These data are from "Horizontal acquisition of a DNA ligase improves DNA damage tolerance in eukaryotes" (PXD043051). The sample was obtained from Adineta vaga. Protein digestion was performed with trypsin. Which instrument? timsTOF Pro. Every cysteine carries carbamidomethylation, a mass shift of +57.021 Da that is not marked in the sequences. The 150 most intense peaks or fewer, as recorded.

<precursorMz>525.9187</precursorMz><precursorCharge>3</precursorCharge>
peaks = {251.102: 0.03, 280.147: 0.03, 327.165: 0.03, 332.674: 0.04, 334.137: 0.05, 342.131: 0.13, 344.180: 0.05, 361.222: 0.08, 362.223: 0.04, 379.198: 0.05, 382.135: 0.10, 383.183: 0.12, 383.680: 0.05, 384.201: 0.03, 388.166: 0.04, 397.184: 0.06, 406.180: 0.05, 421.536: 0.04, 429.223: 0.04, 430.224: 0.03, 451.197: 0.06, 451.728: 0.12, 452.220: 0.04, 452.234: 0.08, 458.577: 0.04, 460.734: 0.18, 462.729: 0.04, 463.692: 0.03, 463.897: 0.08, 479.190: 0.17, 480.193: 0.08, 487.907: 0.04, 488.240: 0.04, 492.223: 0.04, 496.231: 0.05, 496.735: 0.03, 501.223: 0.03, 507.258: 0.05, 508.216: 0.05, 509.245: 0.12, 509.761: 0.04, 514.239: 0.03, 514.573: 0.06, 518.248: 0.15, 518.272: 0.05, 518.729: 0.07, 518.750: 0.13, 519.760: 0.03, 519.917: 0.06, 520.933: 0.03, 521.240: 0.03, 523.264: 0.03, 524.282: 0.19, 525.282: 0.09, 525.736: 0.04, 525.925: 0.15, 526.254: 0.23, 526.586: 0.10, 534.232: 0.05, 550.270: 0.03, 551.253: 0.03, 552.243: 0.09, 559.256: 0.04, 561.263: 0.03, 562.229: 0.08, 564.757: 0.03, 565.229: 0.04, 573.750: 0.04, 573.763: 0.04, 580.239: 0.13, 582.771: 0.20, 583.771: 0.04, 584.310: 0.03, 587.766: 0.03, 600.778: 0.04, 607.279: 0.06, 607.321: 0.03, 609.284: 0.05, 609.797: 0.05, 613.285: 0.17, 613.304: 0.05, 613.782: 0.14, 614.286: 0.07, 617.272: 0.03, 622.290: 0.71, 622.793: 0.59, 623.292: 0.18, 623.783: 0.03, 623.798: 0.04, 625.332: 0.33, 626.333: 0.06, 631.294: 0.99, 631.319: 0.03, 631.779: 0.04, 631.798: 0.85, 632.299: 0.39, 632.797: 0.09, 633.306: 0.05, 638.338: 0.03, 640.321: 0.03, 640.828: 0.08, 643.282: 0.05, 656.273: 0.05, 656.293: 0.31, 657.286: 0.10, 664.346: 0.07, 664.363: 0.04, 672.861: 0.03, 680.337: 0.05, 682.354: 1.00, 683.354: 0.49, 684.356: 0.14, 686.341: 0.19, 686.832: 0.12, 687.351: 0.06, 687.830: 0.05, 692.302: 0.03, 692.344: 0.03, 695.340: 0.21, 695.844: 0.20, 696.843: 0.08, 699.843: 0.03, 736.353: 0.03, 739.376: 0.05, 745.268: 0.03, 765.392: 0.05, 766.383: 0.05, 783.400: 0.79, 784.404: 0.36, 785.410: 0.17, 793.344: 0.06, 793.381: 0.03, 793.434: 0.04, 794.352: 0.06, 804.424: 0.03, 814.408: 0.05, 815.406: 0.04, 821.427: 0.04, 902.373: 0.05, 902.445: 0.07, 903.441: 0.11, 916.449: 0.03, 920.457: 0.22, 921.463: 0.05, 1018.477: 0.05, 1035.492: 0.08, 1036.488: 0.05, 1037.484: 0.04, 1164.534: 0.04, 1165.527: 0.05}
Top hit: DAKPEDHTGTYSVR
Chance of being right: 99%
Share of listed intensity explained: 72% | Bond coverage: 10 of 13 | Protein match: Ig-like domain-containing protein (XAT740_LOCUS44311, A0A815YAX1) | Measured neutral mass: 1574.734 Da | Residues the ladder does not order: D1-A2, S12-R14
Matched peaks: internal YS (251.102), y6-H2O(2+) (332.674), internal PED (342.131), y3 (361.222), y3 13C (362.223), internal EDH (382.135), b7-H2O(2+) (388.166), b7(2+) (397.184), y8-H2O(2+) (451.728), y8-NH3(2+) (452.220), y8-H2O(2+) 13C (452.234), y8(2+) (460.734), y12(3+) (463.897), internal PEDH (479.190), internal PEDH 13C (480.193), y4-NH3 (507.258), y9-H2O(2+) (509.245), y9(2+) (518.248), y9(2+) 13C (518.750), p-H2O(3+) (519.917), y4 (524.282), y4 13C (525.282), y10-H2O(2+) (573.763), internal PEDHT (580.239), y10(2+) (582.771), y5-H2O (607.321), y11-H2O(2+) (622.290), y11-H2O(2+) 13C (622.793), y11-H2O(2+) 13C2 (623.292), y11-H2O(2+) 13C3 (623.798), y5 (625.332), y5 13C (626.333), y11(2+) (631.294), y11(2+) 13C (631.798), y11(2+) 13C2 (632.299), y11(2+) 13C3 (632.797), b12-NH3(2+) (643.282), b6 (656.293), y6-H2O (664.346), y6 (682.354), y6 13C (683.354), y6 13C2 (684.356), y12-H2O(2+) (686.341), y12-NH3(2+) (686.832), b13-H2O(2+) (692.302), y12(2+) (695.340), y12(2+) 13C (695.844), y7-H2O (765.392), y7-NH3 (766.383), y7 (783.400), y7 13C (784.404), y7 13C2 (785.410), b7 (793.344), b7 13C (794.352), y8-H2O (902.445), y8-NH3 (903.441), y8 (920.457), y8 13C (921.463), y9-NH3 (1018.477), y9 (1035.492), y9 13C (1036.488), y9 13C2 (1037.484), y10 (1164.534)